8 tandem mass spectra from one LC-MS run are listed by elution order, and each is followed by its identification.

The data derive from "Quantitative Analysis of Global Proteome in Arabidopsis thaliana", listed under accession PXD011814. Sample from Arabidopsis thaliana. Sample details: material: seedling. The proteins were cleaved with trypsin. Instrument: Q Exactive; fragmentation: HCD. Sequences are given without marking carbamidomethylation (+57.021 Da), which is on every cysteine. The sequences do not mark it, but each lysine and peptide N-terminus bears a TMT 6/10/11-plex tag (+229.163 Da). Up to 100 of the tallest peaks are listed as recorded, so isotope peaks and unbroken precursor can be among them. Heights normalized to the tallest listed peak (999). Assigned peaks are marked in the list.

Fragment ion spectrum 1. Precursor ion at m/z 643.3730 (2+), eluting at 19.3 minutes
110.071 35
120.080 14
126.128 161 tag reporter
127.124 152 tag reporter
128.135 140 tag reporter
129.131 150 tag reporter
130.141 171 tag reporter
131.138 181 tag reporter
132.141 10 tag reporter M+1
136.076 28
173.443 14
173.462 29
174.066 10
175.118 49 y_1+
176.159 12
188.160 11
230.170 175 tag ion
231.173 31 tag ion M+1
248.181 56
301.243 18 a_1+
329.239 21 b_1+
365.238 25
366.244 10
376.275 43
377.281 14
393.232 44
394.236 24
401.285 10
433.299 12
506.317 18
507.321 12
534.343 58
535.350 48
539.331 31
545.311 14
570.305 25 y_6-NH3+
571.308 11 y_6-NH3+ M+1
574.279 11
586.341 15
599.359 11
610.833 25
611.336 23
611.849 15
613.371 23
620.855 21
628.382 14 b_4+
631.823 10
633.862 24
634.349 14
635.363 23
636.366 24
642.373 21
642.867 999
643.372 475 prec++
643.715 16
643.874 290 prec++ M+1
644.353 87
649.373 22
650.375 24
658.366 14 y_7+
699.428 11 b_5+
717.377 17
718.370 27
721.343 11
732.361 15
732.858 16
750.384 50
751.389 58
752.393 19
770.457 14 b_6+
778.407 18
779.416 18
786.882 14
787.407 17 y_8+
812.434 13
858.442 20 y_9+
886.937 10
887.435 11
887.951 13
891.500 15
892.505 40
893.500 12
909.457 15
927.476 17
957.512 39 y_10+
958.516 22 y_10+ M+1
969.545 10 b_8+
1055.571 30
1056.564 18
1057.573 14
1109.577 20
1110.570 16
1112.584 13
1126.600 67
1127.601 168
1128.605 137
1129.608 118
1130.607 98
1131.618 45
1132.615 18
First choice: VVAEAAQAAAR (0.90)
Formula: C52[13C]4H97N16[15N]O17; Precursor error: -3.0 ppm; Explained intensity: 41%

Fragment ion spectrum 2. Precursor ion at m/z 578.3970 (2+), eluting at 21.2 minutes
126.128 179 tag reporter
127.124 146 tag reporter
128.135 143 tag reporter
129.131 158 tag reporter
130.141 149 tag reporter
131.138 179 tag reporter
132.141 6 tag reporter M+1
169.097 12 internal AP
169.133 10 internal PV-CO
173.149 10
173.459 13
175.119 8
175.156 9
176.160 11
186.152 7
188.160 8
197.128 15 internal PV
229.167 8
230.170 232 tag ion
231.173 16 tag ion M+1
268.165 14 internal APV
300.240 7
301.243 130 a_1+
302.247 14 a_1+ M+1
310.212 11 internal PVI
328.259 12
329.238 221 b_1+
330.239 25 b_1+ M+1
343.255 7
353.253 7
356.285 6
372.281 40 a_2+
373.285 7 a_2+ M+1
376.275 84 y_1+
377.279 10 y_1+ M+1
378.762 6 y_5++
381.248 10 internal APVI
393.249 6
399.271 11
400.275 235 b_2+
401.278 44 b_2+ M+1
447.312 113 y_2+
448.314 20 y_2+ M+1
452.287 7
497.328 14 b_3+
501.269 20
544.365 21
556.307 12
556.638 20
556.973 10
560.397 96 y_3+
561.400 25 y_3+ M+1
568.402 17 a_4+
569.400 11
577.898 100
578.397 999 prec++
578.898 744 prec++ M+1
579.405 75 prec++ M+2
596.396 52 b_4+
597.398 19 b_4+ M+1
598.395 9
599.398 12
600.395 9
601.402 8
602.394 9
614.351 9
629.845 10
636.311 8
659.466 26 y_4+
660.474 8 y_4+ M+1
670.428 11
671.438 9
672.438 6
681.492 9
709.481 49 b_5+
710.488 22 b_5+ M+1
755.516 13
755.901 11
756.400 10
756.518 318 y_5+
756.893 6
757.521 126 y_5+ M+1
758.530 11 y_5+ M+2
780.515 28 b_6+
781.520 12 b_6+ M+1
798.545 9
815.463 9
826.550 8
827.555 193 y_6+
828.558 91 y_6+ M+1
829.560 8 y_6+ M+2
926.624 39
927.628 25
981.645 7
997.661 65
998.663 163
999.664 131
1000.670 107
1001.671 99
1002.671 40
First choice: VAPVIAK (0.99)
Formula: C49[13C]8H100N10[15N]2O12; Precursor error: +0.1 ppm; Explained intensity: 81%

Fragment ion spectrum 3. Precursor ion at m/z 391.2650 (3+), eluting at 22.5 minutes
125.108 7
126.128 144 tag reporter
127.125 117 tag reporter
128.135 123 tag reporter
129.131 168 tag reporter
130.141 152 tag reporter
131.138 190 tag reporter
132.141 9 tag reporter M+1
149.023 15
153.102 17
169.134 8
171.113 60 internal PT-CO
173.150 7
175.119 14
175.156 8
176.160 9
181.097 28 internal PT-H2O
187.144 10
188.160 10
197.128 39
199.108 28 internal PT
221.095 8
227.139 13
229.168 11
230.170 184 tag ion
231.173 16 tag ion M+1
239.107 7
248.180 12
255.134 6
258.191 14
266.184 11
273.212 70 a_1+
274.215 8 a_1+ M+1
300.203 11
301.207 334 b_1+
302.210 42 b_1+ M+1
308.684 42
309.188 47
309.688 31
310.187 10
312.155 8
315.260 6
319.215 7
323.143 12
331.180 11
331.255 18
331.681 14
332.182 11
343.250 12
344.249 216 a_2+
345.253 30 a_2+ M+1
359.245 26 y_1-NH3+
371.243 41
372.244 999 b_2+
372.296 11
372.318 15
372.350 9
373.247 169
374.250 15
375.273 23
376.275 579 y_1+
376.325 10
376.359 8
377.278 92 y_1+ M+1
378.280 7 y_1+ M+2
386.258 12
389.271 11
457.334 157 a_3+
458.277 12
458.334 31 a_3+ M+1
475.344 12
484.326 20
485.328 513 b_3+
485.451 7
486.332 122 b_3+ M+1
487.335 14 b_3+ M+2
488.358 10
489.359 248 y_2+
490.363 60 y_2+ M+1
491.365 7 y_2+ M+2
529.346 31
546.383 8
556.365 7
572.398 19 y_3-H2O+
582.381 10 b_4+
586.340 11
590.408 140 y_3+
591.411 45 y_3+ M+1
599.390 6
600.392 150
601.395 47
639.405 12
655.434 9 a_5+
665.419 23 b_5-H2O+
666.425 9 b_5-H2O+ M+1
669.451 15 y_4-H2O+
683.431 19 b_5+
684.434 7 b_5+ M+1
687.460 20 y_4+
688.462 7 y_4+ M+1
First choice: AAIPTIK (0.99)
Formula: C49[13C]8H100N10[15N]2O13; Precursor error: -0.9 ppm; Explained intensity: 82%

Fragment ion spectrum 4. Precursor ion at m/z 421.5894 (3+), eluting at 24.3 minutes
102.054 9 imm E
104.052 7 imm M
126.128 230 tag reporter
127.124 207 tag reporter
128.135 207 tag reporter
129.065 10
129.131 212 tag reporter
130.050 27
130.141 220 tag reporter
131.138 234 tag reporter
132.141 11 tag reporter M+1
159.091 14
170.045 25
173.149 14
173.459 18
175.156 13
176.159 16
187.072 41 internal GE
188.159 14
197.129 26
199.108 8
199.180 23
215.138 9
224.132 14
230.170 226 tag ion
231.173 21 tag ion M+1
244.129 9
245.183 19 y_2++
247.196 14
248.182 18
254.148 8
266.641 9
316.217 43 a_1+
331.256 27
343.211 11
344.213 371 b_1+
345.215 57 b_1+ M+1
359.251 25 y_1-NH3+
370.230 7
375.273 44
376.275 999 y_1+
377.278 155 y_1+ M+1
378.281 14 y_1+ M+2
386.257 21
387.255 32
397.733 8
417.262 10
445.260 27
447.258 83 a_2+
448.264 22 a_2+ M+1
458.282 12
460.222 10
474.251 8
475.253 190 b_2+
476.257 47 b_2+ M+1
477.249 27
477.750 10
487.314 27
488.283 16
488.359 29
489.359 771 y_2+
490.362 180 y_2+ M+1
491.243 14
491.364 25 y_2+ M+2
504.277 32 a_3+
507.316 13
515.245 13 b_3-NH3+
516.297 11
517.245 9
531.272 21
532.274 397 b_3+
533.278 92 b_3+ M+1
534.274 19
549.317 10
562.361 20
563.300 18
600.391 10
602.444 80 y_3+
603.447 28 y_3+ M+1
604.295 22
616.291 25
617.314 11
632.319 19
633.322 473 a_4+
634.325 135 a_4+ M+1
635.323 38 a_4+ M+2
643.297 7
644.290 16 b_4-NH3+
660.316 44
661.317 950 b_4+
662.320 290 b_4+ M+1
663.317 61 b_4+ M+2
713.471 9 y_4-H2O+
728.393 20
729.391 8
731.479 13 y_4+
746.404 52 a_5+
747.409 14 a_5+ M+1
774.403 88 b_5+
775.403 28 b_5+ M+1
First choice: NMGEILK (0.99)
Formula: C50[13C]8H101N11[15N]2O15S; Precursor error: -0.5 ppm; Explained intensity: 89%

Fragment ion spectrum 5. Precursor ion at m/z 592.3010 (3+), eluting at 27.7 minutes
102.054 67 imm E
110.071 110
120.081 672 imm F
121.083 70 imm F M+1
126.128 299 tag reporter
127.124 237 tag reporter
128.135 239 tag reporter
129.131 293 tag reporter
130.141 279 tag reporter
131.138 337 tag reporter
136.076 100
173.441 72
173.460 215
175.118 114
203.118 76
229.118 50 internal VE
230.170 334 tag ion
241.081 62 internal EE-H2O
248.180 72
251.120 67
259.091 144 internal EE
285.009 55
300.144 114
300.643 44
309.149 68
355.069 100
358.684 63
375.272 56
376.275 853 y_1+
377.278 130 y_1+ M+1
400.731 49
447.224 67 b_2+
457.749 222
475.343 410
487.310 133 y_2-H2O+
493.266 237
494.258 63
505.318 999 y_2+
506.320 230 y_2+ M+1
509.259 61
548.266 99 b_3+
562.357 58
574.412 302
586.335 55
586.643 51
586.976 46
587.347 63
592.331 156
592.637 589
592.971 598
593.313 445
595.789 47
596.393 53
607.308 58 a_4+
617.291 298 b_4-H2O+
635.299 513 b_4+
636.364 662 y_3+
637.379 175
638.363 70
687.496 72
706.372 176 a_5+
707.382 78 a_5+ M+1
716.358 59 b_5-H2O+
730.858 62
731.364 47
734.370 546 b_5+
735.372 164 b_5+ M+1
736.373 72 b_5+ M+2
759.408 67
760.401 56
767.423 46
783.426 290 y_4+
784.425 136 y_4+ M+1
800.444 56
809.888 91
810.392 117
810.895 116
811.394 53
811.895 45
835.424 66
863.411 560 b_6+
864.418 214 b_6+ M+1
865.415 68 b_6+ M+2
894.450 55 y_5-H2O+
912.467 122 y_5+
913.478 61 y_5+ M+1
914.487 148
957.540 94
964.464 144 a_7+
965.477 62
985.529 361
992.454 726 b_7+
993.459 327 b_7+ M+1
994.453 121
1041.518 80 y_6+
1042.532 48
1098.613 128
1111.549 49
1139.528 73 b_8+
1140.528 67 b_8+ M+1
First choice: GCTSVEEFMEK (0.90)
Formula: C70[13C]8H125N15[15N]2O25S2; Precursor error: +7.2 ppm; Explained intensity: 61%

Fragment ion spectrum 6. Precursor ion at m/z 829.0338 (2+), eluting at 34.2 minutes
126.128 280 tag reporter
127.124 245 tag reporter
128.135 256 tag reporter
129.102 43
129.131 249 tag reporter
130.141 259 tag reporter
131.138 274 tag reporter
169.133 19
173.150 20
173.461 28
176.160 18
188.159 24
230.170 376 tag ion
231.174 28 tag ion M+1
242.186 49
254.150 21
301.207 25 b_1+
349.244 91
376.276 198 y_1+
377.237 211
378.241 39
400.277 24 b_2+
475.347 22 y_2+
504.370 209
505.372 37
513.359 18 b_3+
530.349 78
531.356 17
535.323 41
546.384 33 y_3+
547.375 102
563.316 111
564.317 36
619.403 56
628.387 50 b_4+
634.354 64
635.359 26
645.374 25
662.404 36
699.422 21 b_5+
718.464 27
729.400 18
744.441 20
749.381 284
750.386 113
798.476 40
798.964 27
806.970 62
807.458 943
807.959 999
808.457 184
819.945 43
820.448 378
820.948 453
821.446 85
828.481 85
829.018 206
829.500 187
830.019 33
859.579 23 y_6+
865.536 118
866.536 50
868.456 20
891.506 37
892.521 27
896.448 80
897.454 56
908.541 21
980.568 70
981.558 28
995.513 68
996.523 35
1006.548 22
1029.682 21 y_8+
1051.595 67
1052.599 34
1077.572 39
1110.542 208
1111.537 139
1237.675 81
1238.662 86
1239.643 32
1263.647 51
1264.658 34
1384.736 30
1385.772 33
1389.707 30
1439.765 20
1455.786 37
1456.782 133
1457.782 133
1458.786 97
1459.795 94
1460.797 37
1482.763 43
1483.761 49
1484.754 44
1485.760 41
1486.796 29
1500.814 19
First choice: AVLDAVTLVAVK (0.90)
Formula: C71[13C]8H139N15[15N]2O20; Precursor error: -3.7 ppm; Explained intensity: 23%

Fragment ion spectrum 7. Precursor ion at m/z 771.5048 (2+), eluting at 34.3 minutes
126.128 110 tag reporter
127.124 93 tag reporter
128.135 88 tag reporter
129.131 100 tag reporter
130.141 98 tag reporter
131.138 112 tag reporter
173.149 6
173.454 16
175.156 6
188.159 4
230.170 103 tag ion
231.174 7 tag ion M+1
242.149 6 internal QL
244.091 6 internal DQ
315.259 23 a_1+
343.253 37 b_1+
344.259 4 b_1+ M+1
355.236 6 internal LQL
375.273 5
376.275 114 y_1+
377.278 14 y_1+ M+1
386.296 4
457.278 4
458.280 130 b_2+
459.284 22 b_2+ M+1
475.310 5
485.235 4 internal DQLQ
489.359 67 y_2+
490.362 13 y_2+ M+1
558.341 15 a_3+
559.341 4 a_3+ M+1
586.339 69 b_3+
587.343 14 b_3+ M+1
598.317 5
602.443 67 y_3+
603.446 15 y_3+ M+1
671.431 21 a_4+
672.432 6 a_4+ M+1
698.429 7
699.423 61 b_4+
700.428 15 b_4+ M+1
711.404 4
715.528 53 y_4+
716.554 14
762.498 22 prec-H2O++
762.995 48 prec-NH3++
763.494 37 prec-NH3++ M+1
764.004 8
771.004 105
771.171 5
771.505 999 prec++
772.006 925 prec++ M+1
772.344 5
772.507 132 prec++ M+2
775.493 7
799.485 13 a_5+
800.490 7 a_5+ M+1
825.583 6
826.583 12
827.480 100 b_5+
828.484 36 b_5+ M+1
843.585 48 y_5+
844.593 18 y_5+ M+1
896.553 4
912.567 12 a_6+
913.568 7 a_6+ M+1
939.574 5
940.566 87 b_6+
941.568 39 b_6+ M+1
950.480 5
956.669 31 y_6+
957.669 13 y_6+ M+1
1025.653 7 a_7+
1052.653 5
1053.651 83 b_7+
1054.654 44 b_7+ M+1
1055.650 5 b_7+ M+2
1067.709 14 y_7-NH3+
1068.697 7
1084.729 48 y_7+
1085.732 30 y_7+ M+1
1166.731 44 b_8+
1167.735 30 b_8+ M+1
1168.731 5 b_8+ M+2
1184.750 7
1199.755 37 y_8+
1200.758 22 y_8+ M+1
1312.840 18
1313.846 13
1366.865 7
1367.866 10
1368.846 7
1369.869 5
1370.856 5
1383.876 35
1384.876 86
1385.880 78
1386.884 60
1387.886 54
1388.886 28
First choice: LDQLQLLIK (0.99)
Formula: C66[13C]8H130N14[15N]2O18; Precursor error: -0.5 ppm; Explained intensity: 87%

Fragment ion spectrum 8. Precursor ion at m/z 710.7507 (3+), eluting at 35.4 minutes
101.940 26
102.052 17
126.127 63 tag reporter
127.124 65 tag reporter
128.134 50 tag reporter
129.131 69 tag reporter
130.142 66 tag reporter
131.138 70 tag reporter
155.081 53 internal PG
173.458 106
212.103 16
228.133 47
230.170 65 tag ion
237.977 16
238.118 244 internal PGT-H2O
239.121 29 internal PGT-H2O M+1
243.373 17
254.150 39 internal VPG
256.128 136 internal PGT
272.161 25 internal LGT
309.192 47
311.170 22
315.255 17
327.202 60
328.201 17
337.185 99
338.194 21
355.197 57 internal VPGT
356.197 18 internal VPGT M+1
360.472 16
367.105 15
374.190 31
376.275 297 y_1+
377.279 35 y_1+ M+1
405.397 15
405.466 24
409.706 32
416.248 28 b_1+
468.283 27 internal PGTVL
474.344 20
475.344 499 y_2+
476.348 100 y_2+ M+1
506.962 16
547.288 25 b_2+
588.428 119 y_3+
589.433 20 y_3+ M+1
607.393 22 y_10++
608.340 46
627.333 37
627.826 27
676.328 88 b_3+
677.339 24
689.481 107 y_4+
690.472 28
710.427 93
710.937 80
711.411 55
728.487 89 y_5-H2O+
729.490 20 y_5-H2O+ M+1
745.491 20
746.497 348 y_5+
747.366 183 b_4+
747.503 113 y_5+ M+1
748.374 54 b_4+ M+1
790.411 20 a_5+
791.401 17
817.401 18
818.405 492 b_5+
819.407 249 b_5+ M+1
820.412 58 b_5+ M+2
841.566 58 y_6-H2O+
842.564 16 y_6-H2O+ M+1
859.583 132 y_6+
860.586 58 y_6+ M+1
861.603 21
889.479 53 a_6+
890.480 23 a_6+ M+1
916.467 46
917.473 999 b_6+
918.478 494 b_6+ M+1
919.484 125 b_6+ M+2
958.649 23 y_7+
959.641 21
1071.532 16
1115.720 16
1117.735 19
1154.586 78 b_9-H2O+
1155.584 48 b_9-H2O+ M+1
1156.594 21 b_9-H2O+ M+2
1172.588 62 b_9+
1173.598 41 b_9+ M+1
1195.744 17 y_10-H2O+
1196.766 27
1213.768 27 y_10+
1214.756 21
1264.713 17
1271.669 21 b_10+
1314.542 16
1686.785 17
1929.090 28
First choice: WMEAAVPGTVLGTLVK (0.99)
Formula: C93[13C]8H166N20[15N]2O25S; Precursor error: -1.0 ppm; Explained intensity: 82%